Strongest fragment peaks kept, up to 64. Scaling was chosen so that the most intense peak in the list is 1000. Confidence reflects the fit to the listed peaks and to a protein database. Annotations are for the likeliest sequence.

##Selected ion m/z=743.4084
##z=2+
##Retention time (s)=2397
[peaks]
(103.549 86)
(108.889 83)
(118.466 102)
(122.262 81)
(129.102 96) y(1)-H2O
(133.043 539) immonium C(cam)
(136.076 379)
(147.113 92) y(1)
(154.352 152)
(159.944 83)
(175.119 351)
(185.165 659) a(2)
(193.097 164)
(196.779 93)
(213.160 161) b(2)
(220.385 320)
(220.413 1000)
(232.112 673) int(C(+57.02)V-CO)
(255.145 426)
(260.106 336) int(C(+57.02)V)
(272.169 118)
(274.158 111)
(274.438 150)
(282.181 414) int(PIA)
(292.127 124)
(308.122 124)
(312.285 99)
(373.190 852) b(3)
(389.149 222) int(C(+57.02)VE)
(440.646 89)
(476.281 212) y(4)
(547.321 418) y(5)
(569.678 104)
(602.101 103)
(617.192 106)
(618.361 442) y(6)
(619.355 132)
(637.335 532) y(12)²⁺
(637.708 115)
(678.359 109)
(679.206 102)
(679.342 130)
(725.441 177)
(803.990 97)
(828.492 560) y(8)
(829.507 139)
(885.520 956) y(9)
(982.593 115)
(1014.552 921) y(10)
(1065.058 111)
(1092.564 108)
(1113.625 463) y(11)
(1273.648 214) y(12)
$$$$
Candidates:
1) VIC(+57.02)VEGPIAAGK(+57.02)SK (70%)
Observed mass: 1484.802 Da

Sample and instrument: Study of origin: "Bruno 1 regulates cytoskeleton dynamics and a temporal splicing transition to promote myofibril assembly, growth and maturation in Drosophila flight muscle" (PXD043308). Origin (species): Drosophila melanogaster. Experimental condition: material: flight muscle. The peptides result from digestion with trypsin. The instrument in this experiment was Q Exactive HF; ions were fragmented by HCD.